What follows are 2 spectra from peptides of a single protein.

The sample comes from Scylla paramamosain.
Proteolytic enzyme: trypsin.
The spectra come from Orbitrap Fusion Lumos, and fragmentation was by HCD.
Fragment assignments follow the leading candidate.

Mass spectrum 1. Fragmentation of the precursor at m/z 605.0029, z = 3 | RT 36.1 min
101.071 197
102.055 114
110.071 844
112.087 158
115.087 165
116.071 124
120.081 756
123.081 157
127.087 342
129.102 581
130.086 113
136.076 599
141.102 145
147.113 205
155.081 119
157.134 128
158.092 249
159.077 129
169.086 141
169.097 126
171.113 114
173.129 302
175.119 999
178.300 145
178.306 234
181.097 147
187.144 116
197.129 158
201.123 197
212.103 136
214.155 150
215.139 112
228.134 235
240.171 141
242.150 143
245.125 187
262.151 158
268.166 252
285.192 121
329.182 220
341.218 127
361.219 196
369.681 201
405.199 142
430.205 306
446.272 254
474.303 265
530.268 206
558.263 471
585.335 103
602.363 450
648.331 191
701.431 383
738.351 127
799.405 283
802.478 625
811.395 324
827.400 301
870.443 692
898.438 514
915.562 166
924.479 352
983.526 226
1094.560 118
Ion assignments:
* 175.12 = y1 +R
* 262.15 = y2 +S
* 361.22 = y3 +V
* 474.30 = y4 +I
* 602.36 = y5 +Q
* 701.43 = y6 +V
* 802.48 = y7 +T
* 915.56 = y8 +I
* 159.08 = b2 +SA
* 158.09 = b3(2+) +R
* 430.21 = b4 +D
* 558.26 = b5 +Q
* 827.40 = b8 +PTA
* 898.44 = b9 +A
* 245.13 = y2-17
* 585.34 = y5-17
* 738.35 = b7-18
* 369.68 = b7-18(2+)
* 405.20 = b8-18(2+)
* 1094.56 = b11-18
* 530.27 = a5
* 799.41 = a8
* 870.44 = a9
* 329.18 = TVQ internal
* 341.22 = VQI internal
* 101.07 = imm. Q
* 112.09 = imm. R-17
Rank 1: SARDQPTAAITVQIVSR
Confidence: confident
Next best: -

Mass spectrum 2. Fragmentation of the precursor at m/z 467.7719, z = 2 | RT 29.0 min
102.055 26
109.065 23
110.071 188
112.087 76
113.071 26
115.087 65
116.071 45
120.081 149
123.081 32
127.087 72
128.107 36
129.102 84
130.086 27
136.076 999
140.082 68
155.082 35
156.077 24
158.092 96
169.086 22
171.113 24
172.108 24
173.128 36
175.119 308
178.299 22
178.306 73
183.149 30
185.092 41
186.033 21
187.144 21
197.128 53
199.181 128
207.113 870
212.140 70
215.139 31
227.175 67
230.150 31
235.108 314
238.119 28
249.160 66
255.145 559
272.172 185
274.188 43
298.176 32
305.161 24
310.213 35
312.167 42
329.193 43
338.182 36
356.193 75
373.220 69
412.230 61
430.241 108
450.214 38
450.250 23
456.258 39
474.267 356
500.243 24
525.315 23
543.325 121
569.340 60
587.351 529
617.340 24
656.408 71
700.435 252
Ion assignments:
* 175.12 = y1 +R
* 272.17 = y2 +P
* 373.22 = y3 +T
* 474.27 = y4 +T
* 587.35 = y5 +L
* 700.44 = y6 +I
* 235.11 = b2 +AY
* 158.09 = y1-17
* 255.15 = y2-17
* 356.19 = y3-17
* 456.26 = y4-18
* 569.34 = y5-18
* 207.11 = a2
* 187.14 = LT-28 internal
* 197.13 = LT-18 internal
* 199.18 = IL-28 internal
* 215.14 = LT internal
* 227.18 = IL internal
* 112.09 = imm. R-17
* 136.08 = imm. Y
Rank 1: AYILTTPR
Confidence: confident
Next best: -

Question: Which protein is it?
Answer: Alpha-2-macroglobulin (a2m, S6DEP8).

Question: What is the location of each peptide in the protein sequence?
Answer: AYILTTPR (25-32), SARDQPTAAITVQIVSR (464-480).

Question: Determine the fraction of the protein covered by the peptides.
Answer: The protein has 1495 residues and they cover 25 of them (2%).